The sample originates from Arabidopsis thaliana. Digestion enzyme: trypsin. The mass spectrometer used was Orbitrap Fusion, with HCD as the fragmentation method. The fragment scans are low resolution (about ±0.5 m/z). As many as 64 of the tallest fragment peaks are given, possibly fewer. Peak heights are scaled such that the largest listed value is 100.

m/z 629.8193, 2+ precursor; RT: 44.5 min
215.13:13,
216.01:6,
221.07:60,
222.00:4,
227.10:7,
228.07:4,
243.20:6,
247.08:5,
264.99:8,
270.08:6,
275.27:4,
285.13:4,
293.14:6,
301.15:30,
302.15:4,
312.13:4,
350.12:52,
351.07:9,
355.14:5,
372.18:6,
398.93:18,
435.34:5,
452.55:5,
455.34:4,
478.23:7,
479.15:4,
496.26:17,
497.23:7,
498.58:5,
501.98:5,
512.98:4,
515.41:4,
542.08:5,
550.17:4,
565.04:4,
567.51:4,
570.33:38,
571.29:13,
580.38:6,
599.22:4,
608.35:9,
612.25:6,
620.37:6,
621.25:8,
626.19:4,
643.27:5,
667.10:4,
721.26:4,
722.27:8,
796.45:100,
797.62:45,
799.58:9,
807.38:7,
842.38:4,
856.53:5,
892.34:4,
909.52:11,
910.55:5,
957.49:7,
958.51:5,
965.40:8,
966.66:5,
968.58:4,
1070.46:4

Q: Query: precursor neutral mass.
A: 1257.624 Da; that is (m/z − 1.00728) times 2.

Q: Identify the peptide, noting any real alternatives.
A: GYEIPEPTAPGK [0.99]

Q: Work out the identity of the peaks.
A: 301.15 = y3, 372.18 = y4, 570.33 = y6, 796.45 = y8, 398.93 = y8²⁺, 909.52 = y9, 221.07 = b2, 350.12 = b3, 355.14 = y4-NH3, 351.07 = b3 isotope, 571.29 = y6 isotope, 797.62 = y8 isotope, 910.55 = y9 isotope

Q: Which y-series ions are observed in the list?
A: y3, y4, y6, y8 and y9.

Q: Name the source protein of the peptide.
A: Heme oxygenase 1, chloroplastic (HO1, O48782), residues 167 to 178 (other genes whose proteins hold it: 1).

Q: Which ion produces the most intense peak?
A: mz=796.45; ion=y8; description=the last 8 residues (PEPTAPGK), charge 1+